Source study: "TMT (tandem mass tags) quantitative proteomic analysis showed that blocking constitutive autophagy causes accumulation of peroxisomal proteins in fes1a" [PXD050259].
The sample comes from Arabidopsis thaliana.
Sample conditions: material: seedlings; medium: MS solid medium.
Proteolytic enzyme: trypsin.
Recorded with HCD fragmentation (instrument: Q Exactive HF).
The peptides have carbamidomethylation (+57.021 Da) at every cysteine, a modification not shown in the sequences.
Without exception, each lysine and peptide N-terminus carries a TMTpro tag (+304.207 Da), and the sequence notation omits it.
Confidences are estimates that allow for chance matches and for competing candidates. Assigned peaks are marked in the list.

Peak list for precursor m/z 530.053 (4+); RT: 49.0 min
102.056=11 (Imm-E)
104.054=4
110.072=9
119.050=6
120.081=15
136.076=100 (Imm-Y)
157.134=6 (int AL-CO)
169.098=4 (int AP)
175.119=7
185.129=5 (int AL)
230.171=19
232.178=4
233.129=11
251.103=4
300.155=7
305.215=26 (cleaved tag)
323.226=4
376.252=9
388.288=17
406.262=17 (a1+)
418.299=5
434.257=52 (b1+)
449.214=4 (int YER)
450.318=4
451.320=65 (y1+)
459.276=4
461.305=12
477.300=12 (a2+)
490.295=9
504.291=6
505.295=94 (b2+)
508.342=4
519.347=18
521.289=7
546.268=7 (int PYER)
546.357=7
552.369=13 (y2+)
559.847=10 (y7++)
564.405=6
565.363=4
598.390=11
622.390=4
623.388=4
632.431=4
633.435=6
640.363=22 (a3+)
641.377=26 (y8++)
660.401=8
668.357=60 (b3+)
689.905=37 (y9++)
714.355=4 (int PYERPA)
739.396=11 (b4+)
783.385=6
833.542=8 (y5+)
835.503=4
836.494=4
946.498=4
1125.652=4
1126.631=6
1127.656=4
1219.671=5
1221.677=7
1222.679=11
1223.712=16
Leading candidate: EAYAPYERPALTK (prob. 99%)
Mods: only the fixed ones
Matched intensity: 66%
Backbone bonds with an ion: 9 of 12
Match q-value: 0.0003
Order taken from the database: E7-R8, P9-L11